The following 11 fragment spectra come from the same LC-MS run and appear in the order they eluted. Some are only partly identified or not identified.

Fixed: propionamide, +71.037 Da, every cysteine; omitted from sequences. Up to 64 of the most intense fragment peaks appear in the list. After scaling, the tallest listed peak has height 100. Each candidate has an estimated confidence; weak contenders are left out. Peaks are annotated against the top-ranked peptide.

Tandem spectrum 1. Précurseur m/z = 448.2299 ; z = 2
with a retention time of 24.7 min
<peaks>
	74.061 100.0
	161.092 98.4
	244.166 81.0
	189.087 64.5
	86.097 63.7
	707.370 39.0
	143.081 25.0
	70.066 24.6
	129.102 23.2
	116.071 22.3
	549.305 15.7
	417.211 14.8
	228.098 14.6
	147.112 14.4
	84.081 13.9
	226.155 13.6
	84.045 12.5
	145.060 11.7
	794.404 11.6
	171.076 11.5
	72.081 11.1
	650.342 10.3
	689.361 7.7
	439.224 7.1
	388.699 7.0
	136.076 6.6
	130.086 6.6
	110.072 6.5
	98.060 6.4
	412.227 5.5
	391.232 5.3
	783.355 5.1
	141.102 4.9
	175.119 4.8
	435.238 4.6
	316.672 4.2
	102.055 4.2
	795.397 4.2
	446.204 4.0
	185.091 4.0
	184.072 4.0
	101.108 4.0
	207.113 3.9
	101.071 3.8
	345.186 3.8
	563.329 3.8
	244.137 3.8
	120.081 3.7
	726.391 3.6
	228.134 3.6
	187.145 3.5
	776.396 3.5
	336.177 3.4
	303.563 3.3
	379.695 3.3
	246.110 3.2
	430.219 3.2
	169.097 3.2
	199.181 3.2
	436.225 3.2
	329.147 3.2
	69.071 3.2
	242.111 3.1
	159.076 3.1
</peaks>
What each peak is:
y1+ +K	147.112
y2+ +P	244.166
y3+ +F	391.232
y5+ +TG	549.305
y6+ +T	650.342
y7+ +G	707.370
y8+ +S	794.404
b2+ +TS	189.087
b3+ +G	246.110
y1-H2O+	129.102
y1-NH3+	130.086
y2-H2O+	226.155
y6-H2O++	316.672
y7-H2O+	689.361
y7-H2O++	345.186
y8-H2O+	776.396
y8-H2O++	388.699
b2-H2O+	171.076
b3-H2O+	228.098
b4-H2O+	329.147
a1+	74.061
a2+	161.092
precursor-H2O++	439.224
int(SG)	145.060
int(GT)	159.076
immonium P	70.066
immonium K-NH3	84.081
immonium K	101.108
immonium F	120.081
Peptide call: TSGTTGFPK
Chance of being right: 99%
Modified residues: none; Monoisotopic mass: 894.4447 Da; Residues whose order the peaks leave open: T5-G6

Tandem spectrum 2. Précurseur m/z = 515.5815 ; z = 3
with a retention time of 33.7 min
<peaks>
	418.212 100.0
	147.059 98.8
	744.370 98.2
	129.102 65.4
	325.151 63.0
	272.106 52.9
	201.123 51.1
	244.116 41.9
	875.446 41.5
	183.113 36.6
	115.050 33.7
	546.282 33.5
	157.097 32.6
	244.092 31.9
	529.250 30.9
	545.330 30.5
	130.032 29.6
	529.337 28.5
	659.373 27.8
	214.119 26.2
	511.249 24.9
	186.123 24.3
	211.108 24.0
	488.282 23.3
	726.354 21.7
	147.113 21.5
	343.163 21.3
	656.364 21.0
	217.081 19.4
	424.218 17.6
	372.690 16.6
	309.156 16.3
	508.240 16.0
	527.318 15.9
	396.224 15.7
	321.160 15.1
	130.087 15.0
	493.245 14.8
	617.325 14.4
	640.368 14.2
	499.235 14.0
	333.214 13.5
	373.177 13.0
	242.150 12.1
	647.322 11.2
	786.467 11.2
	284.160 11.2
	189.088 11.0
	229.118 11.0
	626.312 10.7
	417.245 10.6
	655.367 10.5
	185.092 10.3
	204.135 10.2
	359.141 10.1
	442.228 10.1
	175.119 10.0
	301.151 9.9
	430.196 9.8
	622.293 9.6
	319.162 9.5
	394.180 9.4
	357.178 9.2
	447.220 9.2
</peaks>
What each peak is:
y1+ +K	147.113
y2+ +C	321.160
y3+ +P	418.212
y5+ +TQ	647.322
y6+ +P	744.370
y6++	372.690
y8++ +PC	508.240
b2+ +EV	229.118
b3+ +N	343.163
b4+ +V	442.228
b6+ +SP	626.312
y1-H2O+	129.102
y1-NH3+	130.087
y4-NH3+	529.250
y6-H2O+	726.354
y8-H2O++	499.235
b2-H2O+	211.108
b3-H2O+	325.151
b4-H2O+	424.218
b5-H2O+	511.249
a2+	201.123
int(VSP)	284.160
int(NVS)	301.151
int(SPC)	359.141
Peptide call: EVNVSPCPTQPCK via the M+1 peak
Chance of being right: 99%
Modified residues: only the fixed ones; Monoisotopic mass: 1542.7170 Da; Residues whose order the peaks leave open: E1-V2, T9-Q10

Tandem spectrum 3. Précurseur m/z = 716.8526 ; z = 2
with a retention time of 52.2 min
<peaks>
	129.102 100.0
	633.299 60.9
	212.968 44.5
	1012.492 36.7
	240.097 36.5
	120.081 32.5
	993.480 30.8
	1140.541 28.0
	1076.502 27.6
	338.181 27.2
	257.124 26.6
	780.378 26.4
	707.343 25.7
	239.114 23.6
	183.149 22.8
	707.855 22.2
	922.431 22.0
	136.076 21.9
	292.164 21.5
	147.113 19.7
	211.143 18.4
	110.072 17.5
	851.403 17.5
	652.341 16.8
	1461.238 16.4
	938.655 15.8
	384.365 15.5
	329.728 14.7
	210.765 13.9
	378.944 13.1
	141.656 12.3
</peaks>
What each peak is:
y1+ +K	147.113
y6+	633.299
y7+ +F	780.378
y8+ +A	851.403
y9+ +A	922.431
y10+ +A	993.480
y11+ +F	1140.541
b2+ +KY	292.164
b6+	652.341
y1-H2O+	129.102
precursor-H2O++	707.343
precursor-NH3++	707.855
immonium F	120.081
immonium Y	136.076
Peptide call: KYFAAAFPSACGK via the M+1 peak
Chance of being right: 90%
Modified residues: only the fixed ones; Monoisotopic mass: 1430.7017 Da; Residues whose order the peaks leave open: K1-Y2, P8-G12

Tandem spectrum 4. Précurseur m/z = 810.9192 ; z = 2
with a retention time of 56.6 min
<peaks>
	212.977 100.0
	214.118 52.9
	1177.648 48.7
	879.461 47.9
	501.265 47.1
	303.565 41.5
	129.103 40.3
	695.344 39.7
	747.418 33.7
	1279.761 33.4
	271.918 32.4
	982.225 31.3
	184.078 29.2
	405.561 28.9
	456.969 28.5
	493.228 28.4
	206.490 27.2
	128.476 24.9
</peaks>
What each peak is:
y6+	501.265
y8+ +GH	695.344
y10+ +AL	879.461
b2+ +VN	214.118
Peptide call: VNTEGGAIALGHPLGASG
Chance of being right: 90%
Modified residues: none; Monoisotopic mass: 1619.8267 Da; Residues whose order the peaks leave open: V1-N2, T3-I8, A9-L10, G11-H12, P13-G18

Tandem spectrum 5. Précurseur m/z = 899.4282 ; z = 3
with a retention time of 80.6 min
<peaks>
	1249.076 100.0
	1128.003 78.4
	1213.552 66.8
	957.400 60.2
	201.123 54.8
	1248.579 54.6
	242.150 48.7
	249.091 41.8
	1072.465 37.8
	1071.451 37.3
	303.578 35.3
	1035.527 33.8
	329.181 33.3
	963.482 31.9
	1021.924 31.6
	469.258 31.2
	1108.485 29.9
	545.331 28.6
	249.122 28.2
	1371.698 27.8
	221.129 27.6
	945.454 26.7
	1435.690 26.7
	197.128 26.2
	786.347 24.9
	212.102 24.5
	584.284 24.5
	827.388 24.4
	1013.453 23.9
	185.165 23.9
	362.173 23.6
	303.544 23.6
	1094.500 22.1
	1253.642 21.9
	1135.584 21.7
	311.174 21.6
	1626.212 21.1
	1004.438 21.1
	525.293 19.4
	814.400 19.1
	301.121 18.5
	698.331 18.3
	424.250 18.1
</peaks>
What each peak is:
y3+ +FFR	469.258
y4+ +D	584.284
y6+ +SD	786.347
y9+ +NHA	1108.485
y17++	957.400
y18++ +E	1021.924
y19++ +V	1071.451
y20++ +I	1128.003
y23++ +AGI	1248.579
b2+ +TV	201.123
b4+ +AG	329.181
b4-H2O+	311.174
b5-H2O+	424.250
int(AGI)	242.150
y23++ 13C	1249.076
Peptide call: TVAGIIVEPIQSEGGDNHASDDFFR with a sodium ion in place of a proton (+21.982 Da) (unlocalised)
Chance of being right: 40%

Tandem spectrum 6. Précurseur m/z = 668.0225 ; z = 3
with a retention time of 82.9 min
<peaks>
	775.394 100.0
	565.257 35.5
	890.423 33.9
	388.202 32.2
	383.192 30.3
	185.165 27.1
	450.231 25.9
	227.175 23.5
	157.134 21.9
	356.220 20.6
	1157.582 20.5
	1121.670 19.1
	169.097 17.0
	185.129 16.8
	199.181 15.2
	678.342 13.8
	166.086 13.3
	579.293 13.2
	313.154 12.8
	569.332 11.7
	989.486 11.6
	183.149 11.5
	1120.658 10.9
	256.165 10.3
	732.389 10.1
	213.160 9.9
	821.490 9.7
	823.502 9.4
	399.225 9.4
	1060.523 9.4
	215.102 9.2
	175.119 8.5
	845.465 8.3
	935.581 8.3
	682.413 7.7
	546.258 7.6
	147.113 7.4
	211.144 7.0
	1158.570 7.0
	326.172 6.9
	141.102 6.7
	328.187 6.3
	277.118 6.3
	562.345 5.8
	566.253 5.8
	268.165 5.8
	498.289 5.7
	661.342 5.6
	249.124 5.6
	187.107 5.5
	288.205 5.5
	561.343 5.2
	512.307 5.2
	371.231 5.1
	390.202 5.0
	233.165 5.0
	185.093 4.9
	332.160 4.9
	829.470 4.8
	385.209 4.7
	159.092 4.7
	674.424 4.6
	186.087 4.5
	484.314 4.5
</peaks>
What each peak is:
y1+ +R	175.119
y4+ +STS	450.231
y5+ +D	565.257
y6+ +L	678.342
y7+ +P	775.394
y7++	388.202
y8+ +D	890.423
y9+ +V	989.486
y10+ +A	1060.523
y11+ +P	1157.582
y11++	579.293
b2+ +AI	185.129
b3+ +A	256.165
b4+ +E(me)	399.225
b5+ +L	512.307
b6+ +G	569.332
b7+ +I	682.413
a2+	157.134
a4+	371.231
a5+	484.314
int(PA-CO)	141.102
int(PA)	169.097
int(PL-CO)	183.149
int(AE(me)-CO)	187.107
int(PL)	211.144
int(AE(me))	215.102
int(PAV)	268.165
int(DPL)	326.172
int(IAE(me))	328.187
int(YPA)	332.160
int(PAVD)	383.192
int(AE(me)LG)	385.209
Peptide call: AIAE(me)LGIYPAVDPLDSTSR
Chance of being right: 85%
Modified residues: methylation on E4; Monoisotopic mass: 2001.0419 Da; Residues whose order the peaks leave open: A1-I2, S16-S18

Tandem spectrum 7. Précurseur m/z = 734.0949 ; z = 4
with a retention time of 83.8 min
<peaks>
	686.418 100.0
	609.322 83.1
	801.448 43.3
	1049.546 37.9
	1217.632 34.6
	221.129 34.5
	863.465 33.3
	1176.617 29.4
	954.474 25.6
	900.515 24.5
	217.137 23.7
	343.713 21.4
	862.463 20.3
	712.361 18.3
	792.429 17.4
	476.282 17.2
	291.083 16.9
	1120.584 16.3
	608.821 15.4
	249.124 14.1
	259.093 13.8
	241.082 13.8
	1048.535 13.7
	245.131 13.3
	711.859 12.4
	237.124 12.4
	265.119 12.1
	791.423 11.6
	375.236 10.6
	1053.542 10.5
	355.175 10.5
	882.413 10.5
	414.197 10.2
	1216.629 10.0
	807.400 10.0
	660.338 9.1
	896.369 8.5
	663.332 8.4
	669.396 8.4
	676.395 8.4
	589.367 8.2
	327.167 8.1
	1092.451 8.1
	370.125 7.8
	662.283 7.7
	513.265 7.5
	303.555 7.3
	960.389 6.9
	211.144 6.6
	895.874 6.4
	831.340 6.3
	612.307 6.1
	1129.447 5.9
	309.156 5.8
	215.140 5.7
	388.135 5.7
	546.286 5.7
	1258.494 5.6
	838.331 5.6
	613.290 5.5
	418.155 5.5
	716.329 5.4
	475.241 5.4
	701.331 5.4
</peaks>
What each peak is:
y3+ +TVR	375.236
y4+ +T	476.282
y5+ +L	589.367
y6+ +P	686.418
y6++	343.713
y7+ +D	801.448
y8+ +V	900.515
b2+ +ML	245.131
b7+	662.283
b15++	831.340
b16++ +E	895.874
b17++ +E	960.389
y6-NH3+	669.396
a2+	217.137
int(EEE-H2O)	370.125
int(EEE)	388.135
b16++ 13C	896.369
Peptide call: MLTGSGDPKEEEEEEEELVDPLTTVR via the M+1 peak
Chance of being right: 90%
Modified residues: none; Monoisotopic mass: 2931.3543 Da; Residues whose order the peaks leave open: M1-L2, T3-D7, P8-E15, T24-R26

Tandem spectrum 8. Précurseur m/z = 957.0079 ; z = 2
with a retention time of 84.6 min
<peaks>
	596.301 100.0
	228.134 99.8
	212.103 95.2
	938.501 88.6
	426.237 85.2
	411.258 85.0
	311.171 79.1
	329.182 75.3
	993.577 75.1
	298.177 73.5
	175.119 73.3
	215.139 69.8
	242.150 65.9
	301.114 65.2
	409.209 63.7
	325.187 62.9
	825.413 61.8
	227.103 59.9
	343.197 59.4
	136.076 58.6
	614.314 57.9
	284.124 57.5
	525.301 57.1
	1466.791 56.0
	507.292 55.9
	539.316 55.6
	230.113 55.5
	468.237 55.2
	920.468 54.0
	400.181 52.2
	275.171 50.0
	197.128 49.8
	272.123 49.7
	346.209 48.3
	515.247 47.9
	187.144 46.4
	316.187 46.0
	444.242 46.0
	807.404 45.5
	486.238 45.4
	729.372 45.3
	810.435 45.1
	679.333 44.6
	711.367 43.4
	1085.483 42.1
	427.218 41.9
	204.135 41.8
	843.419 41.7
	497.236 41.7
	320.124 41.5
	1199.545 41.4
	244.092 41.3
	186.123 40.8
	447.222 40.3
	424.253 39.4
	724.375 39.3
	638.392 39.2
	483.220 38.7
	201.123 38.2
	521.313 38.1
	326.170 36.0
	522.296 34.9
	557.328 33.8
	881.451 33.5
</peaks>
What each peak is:
y2+ +GK	204.135
y3+ +A	275.171
y4+ +A	346.209
y10+	993.577
y15+	1466.791
b4+	447.222
y2-H2O+	186.123
y4-NH3+	329.182
b5-H2O+	486.238
Peptide call: (fo)-VAFTGSTEVGHLIQVAAGK
Chance of being right: 40%

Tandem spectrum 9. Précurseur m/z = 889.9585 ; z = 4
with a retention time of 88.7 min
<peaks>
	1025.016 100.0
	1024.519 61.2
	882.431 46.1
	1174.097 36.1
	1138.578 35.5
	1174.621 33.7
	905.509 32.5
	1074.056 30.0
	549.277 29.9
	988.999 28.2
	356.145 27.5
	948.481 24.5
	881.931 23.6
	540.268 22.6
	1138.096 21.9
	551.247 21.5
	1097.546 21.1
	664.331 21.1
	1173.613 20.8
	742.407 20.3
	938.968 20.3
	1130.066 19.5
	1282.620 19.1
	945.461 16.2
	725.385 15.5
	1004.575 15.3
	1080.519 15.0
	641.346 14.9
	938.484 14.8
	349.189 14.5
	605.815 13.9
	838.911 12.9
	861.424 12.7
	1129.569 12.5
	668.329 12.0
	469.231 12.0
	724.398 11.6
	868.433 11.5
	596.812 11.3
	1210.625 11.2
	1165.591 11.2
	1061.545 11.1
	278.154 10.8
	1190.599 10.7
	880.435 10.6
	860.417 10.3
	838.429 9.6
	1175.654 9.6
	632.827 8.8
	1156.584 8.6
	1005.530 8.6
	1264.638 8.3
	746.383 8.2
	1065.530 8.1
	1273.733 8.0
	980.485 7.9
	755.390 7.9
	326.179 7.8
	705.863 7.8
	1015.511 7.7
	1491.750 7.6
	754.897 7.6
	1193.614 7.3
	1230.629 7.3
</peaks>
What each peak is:
y2+ +MK	278.154
y3+ +A	349.189
y5+ +SD	551.247
y6+ +I	664.331
y9+ +GNI	948.481
y10+ +I	1061.545
y11+ +E	1190.599
y16++	838.429
y17++ +S	881.931
y18++ +I	938.484
y19++ +T	988.999
y20++ +A	1024.519
y21++ +V	1074.056
y22++ +Q(deam)	1138.578
y23++ +A	1174.097
y24++ +I	1230.629
b7+	742.407
b10+ +PEE	1097.546
b10++	549.277
b11+ +I	1210.625
b11++	605.815
b12++ +A	641.346
b13++ +Q(deam)	705.863
b14++ +V	755.390
y19-NH3++	980.485
y20-H2O++	1015.511
y21-NH3++	1065.530
y22-H2O++	1129.569
y22-NH3++	1130.066
y23-NH3++	1165.591
b3-H2O+	326.179
b7-H2O+	724.398
b7-NH3+	725.385
b10-NH3+	1080.519
b10-H2O++	540.268
b11-NH3+	1193.614
b11-H2O++	596.812
b12-NH3+	1264.638
b12-NH3++	632.827
b14-H2O+	1491.750
b14-H2O++	746.383
b20-H2O++	1025.016
int(PEE)	356.145
int(PEEI)	469.231
y17++ 13C	882.431
Peptide call: QSKPVTTPEEIAQ(deam)VATISANGDKEIGNIISDAMK
Chance of being right: 70%
Alternatives: QSKPVTTPEEIAQVATISAN(deam)GDKEIGNIISDAMK [15%]; QSKPVTTPEEIAQVATISANGDKEIGNIISDAMK via the M+1 peak [10%]

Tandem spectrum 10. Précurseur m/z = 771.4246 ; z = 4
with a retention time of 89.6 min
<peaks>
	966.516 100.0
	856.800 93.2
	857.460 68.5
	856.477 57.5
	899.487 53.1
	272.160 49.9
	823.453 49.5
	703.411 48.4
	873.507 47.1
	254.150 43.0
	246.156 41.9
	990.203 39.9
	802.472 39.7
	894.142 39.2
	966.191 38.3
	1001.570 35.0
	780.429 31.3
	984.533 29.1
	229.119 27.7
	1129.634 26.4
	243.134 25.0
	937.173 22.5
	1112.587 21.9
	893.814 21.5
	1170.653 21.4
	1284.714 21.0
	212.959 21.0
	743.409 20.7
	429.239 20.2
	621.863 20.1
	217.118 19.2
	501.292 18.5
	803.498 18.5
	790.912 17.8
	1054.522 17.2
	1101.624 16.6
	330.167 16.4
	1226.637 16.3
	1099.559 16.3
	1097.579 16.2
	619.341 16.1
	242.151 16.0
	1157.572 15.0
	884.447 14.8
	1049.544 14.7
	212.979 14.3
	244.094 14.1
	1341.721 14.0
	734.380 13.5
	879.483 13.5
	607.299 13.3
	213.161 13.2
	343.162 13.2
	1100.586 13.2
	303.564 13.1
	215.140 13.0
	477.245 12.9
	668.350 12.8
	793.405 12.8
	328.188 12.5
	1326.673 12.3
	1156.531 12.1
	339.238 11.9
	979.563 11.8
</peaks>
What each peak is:
y2+ +AR	246.156
y6+	703.411
y7+ +V	802.472
y8+ +A	873.507
y9+ +Q	1001.570
y9++	501.292
y10+ +Q	1129.634
y11++ +L	621.863
y13++ +QD	743.409
y21+++	780.429
y22+++ +E	823.453
y23+++ +V	856.477
y24+++ +E	899.487
y25+++ +L	937.173
y26+++ +S	966.191
b3+ +IAS	272.160
y9-NH3+	984.533
y10-NH3+	1112.587
b3-H2O+	254.150
b10-NH3+	1054.522
int(LE-CO)	215.140
int(EV)	229.119
int(LQ)	242.151
int(LE)	243.134
int(EN)	244.094
int(SLE)	330.167
int(VEN)	343.162
Peptide call: IASLEVENQSLRGVVQDLQQAVSKLEAR via the M+2 peak
Chance of being right: 90%
Alternatives: IASLEVEN(deam)QSLRGVVQDLQQAVSKLEAR via the M+1 peak [5%]
A deamidated peptide is hard to tell from a heavier isotope of the unmodified one.
Modified residues: none; Monoisotopic mass: 3079.6626 Da; Residues whose order the peaks leave open: I1-A2, N8-V15, Q16-D17, S23-E26, A27-R28

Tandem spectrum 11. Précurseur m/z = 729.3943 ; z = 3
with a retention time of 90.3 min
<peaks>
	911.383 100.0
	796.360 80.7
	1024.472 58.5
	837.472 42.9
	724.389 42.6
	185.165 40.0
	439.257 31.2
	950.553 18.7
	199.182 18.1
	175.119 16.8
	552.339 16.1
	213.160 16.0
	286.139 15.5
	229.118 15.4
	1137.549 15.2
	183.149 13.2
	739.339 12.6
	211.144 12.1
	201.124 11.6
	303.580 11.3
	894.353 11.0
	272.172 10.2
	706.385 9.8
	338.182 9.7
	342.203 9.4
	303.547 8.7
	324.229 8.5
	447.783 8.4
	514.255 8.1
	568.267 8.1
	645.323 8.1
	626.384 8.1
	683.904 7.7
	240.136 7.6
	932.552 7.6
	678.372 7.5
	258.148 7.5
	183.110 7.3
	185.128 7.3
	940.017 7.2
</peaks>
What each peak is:
y1+ +R	175.119
y2+ +Y	338.182
y4+ +SE(me)	568.267
y6+ +GN	739.339
y7+ +G	796.360
y8+ +D	911.383
y9+ +I	1024.472
y10+ +I	1137.549
b2+ +LV	213.160
y8-NH3+	894.353
a2+	185.165
int(PL-CO)	183.149
int(LD-CO)	201.124
int(PL)	211.144
int(LD)	229.118
int(DIG)	286.139
int(PLL)	324.229
int(LLD)	342.203
int(PLLD)	439.257
int(PLLDI)	552.339
Peptide call: LVPLLDIGDIIIDGGNSE(me)YR
Chance of being right: 40%

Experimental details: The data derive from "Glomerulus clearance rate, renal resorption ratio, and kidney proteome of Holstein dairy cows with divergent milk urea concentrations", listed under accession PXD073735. Sampled organism(s): Bos taurus. Conditions of this sample: strain: German Holstein; material: kidney cortex and medulla; medium: total mixed ration, 15% crude protein. Digest: trypsin. These spectra were measured on Q Exactive HF.